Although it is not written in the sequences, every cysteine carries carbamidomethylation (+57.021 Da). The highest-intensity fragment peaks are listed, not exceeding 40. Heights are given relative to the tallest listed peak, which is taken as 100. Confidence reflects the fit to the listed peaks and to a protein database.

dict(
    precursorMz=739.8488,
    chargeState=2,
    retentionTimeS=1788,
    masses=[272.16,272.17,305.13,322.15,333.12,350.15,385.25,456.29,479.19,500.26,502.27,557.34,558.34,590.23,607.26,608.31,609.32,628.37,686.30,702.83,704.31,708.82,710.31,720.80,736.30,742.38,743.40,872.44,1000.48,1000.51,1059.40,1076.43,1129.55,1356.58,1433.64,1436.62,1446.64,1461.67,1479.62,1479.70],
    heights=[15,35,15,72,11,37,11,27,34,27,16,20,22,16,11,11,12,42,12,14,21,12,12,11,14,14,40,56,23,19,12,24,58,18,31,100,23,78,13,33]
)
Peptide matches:
1) WYEQEDATALPR: 0.99
PTMs: none | Molecular formula: C66H95N17O22 | Calculated mass: 1477.6838 Da | Matched intensity: 48% | Backbone bonds with an ion: 9 of 11 | Source protein: Dihydroxy-acid dehydratase (ilvD, B8H367) | Organism: Caulobacter vibrioides | Observed mass: 1477.683 Da
Labelled peaks:
m/z 322.15: a2
m/z 1129.55: y10
m/z 872.44: y8
m/z 628.37: y6
m/z 743.40: y7
m/z 350.15: b2
m/z 272.17: y2
m/z 479.19: b3
m/z 456.29: y4
m/z 1076.43: b9-H2O
m/z 557.34: y5
m/z 1000.51: y9
m/z 590.23: b4-NH3
m/z 736.30: b5
m/z 385.25: y3
m/z 607.26: b4

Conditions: The specimen is from Caulobacter vibrioides NA1000. Experimental condition: strain: NA1000; medium: PYE. The digest was prepared with trypsin. Data acquired on timsTOF Pro.